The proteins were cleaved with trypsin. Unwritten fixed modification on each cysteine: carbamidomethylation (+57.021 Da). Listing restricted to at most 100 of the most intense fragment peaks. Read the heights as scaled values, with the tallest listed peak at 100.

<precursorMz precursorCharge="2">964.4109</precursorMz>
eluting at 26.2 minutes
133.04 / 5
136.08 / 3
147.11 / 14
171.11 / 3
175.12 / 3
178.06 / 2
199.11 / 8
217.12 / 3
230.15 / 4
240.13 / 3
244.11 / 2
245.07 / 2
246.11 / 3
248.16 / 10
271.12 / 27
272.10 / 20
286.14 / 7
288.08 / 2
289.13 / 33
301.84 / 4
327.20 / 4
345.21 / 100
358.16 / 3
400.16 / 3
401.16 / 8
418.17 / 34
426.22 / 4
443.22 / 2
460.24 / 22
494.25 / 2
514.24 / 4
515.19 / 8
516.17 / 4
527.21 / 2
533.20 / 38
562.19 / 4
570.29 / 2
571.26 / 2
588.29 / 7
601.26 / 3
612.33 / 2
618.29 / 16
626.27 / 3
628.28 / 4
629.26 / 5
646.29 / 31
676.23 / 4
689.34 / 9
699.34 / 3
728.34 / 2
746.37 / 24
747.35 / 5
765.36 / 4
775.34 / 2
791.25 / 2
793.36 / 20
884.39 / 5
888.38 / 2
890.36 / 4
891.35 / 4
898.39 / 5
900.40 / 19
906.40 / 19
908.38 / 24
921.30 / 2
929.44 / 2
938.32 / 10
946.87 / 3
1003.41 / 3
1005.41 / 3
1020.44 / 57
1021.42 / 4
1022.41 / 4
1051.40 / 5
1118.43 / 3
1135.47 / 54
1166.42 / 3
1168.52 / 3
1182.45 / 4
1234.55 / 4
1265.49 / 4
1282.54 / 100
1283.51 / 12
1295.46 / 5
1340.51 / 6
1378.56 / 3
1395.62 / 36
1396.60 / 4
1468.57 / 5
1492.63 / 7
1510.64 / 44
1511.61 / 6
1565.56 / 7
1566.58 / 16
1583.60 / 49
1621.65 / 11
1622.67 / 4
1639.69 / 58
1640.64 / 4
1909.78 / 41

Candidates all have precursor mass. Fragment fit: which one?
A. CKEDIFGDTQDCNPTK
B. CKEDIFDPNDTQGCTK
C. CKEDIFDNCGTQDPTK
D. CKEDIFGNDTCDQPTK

C, sequence CKEDIFDNCGTQDPTK.

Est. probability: 99%
Ions assigned:
m/z 133.04: a1+
m/z 147.11: y1+
m/z 171.11: internal-PT-CO
m/z 199.11: internal-PT
m/z 230.15: y2-H2O+
m/z 245.07: internal-ED
m/z 248.16: y2+
m/z 271.12: b2-H2O+
m/z 272.10: b2-NH3+
m/z 289.13: b2+
m/z 327.20: y3-H2O+
m/z 345.21: y3+
m/z 358.16: internal-EDI
m/z 400.16: b3-H2O+
m/z 418.17: b3+
m/z 443.22: y4-NH3+
m/z 460.24: y4+
m/z 515.19: b4-H2O+
m/z 516.17: b4-NH3+
m/z 533.20: b4+
m/z 570.29: y5-H2O+
m/z 588.29: y5+
m/z 618.29: a5+
m/z 628.28: b5-H2O+
m/z 629.26: b5-NH3+
m/z 646.29: b5+
m/z 689.34: y6+
m/z 746.37: y7+
m/z 765.36: a6+
m/z 775.34: b6-H2O+
m/z 793.36: b6+
m/z 884.39: y15++
m/z 888.38: y8-H2O+
m/z 891.35: b15++
m/z 906.40: y8+
m/z 908.38: b7+
m/z 1003.41: y9-NH3+
m/z 1020.44: y9+
m/z 1135.47: y10+
m/z 1182.45: b9+
m/z 1282.54: y11+
m/z 1340.51: b11+
m/z 1395.62: y12+
m/z 1468.57: b12+
m/z 1492.63: y13-H2O+
m/z 1510.64: y13+
m/z 1566.58: b13-NH3+
m/z 1583.60: b13+
m/z 1622.67: y14-NH3+
m/z 1639.69: y14+